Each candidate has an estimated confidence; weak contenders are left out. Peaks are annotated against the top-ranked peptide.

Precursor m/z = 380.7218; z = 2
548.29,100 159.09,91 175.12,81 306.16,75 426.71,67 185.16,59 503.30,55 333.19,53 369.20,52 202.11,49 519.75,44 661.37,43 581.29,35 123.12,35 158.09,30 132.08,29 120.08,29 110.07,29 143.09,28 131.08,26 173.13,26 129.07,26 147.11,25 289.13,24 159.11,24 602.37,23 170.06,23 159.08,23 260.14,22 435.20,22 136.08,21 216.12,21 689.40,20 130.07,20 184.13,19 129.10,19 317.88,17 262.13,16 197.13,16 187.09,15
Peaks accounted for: 175.12 y1+ +R, 602.37 y5+, 689.40 y6+ +S, 159.08 b2+ +AS, 158.09 y1-NH3+, 131.08 a2+
What it could be:
1) ASNLLSR (prob. 0.60)
2) SAVSGAIR (prob. 0.05)
More than one sequence is compatible with the scan.

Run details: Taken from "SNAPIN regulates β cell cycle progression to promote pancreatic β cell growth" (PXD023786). organism=Mus musculus. Experimental condition: strain: Min6; material: pancreatic beta cell line cells; treatment: anti-Flag pull-down; extract: Flag immunoprecipitation eluate. Digest: trypsin. The fragmentation method was HCD, and the measurements were made on Orbitrap Fusion Lumos.